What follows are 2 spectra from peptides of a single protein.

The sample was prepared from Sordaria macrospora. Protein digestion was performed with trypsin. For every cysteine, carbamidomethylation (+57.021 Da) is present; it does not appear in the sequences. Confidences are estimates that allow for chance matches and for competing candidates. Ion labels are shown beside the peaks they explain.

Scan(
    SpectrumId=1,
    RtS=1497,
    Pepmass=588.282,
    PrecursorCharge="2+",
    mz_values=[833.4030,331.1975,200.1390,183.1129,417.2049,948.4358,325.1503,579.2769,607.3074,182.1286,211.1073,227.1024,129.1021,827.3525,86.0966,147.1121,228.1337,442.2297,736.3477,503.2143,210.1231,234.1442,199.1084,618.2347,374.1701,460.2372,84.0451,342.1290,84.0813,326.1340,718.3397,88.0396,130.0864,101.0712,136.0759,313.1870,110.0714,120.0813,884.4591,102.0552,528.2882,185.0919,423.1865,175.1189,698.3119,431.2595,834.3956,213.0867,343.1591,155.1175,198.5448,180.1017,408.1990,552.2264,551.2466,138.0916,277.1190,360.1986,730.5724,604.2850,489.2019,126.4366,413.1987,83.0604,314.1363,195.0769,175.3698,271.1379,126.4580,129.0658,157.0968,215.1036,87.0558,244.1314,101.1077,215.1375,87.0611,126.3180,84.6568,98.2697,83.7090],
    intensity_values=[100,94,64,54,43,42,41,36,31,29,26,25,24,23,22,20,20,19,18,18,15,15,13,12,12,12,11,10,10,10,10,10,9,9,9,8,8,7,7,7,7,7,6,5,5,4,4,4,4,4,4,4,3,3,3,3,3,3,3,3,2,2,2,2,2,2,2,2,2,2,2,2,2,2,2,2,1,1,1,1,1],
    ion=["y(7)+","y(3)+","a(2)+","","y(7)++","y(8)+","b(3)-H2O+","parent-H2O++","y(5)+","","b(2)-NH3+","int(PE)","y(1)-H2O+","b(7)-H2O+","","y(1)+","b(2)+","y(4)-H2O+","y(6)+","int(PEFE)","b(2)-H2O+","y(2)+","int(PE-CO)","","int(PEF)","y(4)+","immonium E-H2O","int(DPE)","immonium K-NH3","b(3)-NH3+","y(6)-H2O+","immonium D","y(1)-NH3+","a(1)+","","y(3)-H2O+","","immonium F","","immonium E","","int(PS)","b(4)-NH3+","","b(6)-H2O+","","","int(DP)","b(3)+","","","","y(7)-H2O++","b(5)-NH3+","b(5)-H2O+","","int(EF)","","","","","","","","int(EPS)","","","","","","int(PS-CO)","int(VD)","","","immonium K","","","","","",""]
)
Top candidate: QVDPEFEPSK 99%

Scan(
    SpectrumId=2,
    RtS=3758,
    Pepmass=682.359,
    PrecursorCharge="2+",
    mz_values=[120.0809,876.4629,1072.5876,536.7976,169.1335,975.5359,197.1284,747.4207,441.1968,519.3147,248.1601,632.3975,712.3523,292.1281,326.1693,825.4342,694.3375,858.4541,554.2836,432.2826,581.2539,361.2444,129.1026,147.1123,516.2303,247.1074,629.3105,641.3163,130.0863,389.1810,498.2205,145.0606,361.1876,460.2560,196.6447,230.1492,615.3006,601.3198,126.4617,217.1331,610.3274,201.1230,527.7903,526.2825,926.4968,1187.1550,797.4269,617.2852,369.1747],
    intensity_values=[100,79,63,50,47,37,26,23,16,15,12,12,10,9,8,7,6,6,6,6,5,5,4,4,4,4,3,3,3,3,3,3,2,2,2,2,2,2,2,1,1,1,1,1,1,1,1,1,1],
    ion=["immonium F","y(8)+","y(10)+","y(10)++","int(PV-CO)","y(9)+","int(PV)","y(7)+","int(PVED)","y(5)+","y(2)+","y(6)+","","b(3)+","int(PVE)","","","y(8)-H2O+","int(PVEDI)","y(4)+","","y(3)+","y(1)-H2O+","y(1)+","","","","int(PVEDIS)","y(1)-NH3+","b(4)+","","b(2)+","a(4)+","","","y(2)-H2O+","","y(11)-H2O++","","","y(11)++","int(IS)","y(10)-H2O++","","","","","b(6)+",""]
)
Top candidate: SGFPVEDISAITK 99%

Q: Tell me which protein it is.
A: MGS-like domain-containing protein (SMACR_05730, A0A8S8ZBR0).

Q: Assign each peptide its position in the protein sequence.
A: SGFPVEDISAITK (45-57), QVDPEFEPSK (366-375).

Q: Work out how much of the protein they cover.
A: Out of 594 residues, 23; that is 4%.